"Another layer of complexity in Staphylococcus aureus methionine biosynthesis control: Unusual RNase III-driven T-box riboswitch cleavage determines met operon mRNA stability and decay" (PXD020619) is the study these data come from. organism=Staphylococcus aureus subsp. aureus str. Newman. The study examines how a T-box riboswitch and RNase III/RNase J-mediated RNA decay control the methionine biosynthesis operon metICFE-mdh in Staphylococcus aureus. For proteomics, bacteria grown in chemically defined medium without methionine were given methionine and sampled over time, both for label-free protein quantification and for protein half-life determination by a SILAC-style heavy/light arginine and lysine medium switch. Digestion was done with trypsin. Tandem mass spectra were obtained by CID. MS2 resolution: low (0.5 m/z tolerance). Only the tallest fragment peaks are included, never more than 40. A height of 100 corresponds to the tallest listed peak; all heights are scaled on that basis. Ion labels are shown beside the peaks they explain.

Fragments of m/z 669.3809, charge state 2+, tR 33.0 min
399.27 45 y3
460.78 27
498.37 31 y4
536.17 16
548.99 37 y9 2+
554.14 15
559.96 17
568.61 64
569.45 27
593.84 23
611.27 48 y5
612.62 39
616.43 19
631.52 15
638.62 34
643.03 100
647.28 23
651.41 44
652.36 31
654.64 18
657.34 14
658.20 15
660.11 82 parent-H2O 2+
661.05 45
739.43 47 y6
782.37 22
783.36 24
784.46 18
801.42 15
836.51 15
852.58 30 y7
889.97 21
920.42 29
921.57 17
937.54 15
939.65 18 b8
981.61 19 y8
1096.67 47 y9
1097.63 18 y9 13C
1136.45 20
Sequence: LKDELQIVSHR - 99%
Modifications: none
Elemental formula: C58H100N18O18
Theoretical neutral mass: 1336.7463 Da
Precursor mass error: +0.7 ppm
Share of listed intensity explained: 35%
Bond coverage: 7 of 10
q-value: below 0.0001
Precursor neutral mass: 1336.747 Da
Order not fixed by the main ion series: L1-K2, S9-R11